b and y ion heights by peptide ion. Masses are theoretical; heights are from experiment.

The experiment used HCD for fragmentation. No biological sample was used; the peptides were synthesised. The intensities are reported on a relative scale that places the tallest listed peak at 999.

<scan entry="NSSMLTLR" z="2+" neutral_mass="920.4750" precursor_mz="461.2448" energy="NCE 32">
<mz_array>807.439 720.407 633.375 502.335 389.251 317.191 289.114 288.203 251.671 202.082 175.119</mz_array>
<intensity_array>240 999 649 659 450 20 40 90 20 370 260</intensity_array>
<annotation>"y7" "y6" "y5" "y4" "y3" "y5²⁺" "b3" "y2" "y4²⁺" "b2" "y1"</annotation>
</scan>

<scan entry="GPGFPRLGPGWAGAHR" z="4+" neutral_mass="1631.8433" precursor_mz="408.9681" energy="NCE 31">
<mz_array>1021.533 936.505 879.484 851.427 782.431 754.374 739.892 725.409 697.353 637.847 589.320 511.274 468.756 440.236 426.217 383.215 363.208 359.171 312.178 256.140 220.622 212.103 192.111 175.119 156.593 155.081</mz_array>
<intensity_array>10 70 50 20 180 100 10 60 50 669 40 599 40 999 10 150 10 20 110 140 140 130 40 340 60 180</intensity_array>
<annotation>"y10" "b10" "b9" "y8" "b8" "y7" "y14²⁺" "b7" "y6" "y12²⁺" "y11²⁺" "y5" "b10²⁺" "y4" "y8²⁺" "y3" "b7²⁺" "b4" "y2" "y5²⁺" "y4²⁺" "b3" "y3²⁺" "y1" "y2²⁺" "b2"</annotation>
</scan>

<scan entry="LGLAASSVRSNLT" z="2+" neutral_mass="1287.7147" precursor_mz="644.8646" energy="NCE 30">
<mz_array>1175.638 1169.664 1056.580 1005.532 934.495 863.458 855.505 776.426 689.394 590.326 588.323 585.336 528.793 467.751 426.271 355.234 284.197 233.150 171.113 120.066</mz_array>
<intensity_array>100 20 160 240 959 999 40 360 160 180 80 60 160 20 100 240 679 80 60 100</intensity_array>
<annotation>"y12" "b12" "b11" "y10" "y9" "y8" "b9" "y7" "y6" "y5" "y12²⁺" "b12²⁺" "b11²⁺" "y9²⁺" "b5" "b4" "b3" "y2" "b2" "y1"</annotation>
</scan>

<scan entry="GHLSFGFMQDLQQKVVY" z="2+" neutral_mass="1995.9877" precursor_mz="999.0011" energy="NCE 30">
<mz_array>1802.915 1689.830 1617.784 1602.798 1489.689 1455.730 1398.709 1361.631 1251.640 1233.572 1120.488 1005.461 992.541 970.490 908.464 877.403 858.930 845.419 809.396 764.430 746.362 745.348 681.319 636.372 617.290 599.294 560.748 542.272 508.313 395.204 308.172 281.150 195.088 182.081</mz_array>
<intensity_array>50 110 20 40 170 90 20 230 50 170 150 110 30 20 480 130 789 80 160 50 210 80 40 60 30 110 60 120 130 240 689 30 999 50</intensity_array>
<annotation>"y15" "y14" "b14" "y13" "b13" "y12" "y11" "b12" "y10" "b11" "b10" "b9" "y8" "y16²⁺" "b16²⁺" "b8" "b15²⁺" "y14²⁺" "b14²⁺" "y6" "b7" "b13²⁺" "b12²⁺" "y5" "b11²⁺" "b6" "b10²⁺" "b5" "y4" "b4" "b3" "y2" "b2" "y1"</annotation>
</scan>

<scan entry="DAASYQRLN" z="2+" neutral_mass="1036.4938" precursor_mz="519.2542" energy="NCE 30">
<mz_array>905.448 851.437 780.400 693.368 530.305 426.222 402.246 347.188 345.140 258.108 187.071 133.061</mz_array>
<intensity_array>79 539 943 517 483 79 180 101 123 314 999 123</intensity_array>
<annotation>"b8" "y7" "y6" "y5" "y4" "y7²⁺" "y3" "y5²⁺" "b4" "b3" "b2" "y1"</annotation>
</scan>

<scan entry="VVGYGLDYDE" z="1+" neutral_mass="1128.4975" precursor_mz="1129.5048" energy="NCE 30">
<mz_array>931.368 874.346 711.283 704.361 654.262 589.334 541.178 476.250 426.151 419.229 263.087 256.166 199.144 148.060</mz_array>
<intensity_array>190 180 180 340 230 180 160 180 460 160 659 999 699 100</intensity_array>
<annotation>"y8" "y7" "y6" "b7" "y5" "b6" "y4" "b5" "y3" "b4" "y2" "b3" "b2" "y1"</annotation>
</scan>

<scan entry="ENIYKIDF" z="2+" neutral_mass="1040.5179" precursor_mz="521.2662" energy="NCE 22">
<mz_array>876.446 798.440 761.419 685.356 522.292 399.723 394.197 357.177 281.113 244.093 166.086</mz_array>
<intensity_array>240 220 40 599 360 60 50 50 210 160 999</intensity_array>
<annotation>"b7" "y6" "b6" "y5" "y4" "y6²⁺" "y3" "b3" "y2" "b2" "y1"</annotation>
</scan>